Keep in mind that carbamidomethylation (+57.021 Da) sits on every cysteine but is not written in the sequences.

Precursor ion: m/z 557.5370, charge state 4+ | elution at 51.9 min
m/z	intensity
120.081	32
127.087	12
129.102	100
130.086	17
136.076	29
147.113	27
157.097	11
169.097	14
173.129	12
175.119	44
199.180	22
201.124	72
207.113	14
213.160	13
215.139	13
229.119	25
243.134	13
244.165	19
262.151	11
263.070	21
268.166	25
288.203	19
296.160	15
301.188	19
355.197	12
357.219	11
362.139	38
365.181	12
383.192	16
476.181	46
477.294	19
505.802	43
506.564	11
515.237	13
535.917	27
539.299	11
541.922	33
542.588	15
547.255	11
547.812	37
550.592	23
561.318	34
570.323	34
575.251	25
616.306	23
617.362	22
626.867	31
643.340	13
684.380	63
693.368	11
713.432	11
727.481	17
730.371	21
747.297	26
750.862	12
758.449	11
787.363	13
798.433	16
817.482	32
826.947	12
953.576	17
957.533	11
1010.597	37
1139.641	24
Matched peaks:
147.11	y1 +K
244.17	y2 +P
301.19	y3 +G
727.48	y7
953.58	y9 +PE
477.29	y9²⁺
1010.60	y10 +G
505.80	y10²⁺
1139.64	y11 +E
570.32	y11²⁺
626.87	y12²⁺ +I
684.38	y13²⁺ +D
798.43	y15²⁺ +DI
826.95	y16²⁺ +G
263.07	b2 +M(+15.99)D
362.14	b3 +V
476.18	b4 +N
575.25	b5 +V
747.30	b7 +GD
129.10	y1-H2O
130.09	y1-NH3
561.32	y11-H2O²⁺
547.26	a5
Best candidate: M(+15.99)DVNVGDIDIEGPEGKLKGPK
Confidence: confident, 99%
PTMs: oxidation on M1
Calculated mass: 2226.1202 Da
Mass error: -0.6 ppm
Bond coverage: 15 of 20
Measured neutral mass: 2226.119 Da

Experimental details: Sample source (organism): Homo sapiens. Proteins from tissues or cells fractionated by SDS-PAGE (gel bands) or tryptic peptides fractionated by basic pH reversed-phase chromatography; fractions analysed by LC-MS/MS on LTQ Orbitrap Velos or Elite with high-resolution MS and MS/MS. Recorded for this sample: clinical group: histologically normal; time: fetal; material: gut; extract: basic reversed-phase peptide fractionation; method: basic reversed-phase fractionation, LTQ Orbitrap Elite; fraction: 04. Digestion protease: trypsin. Precursors were fragmented using HCD.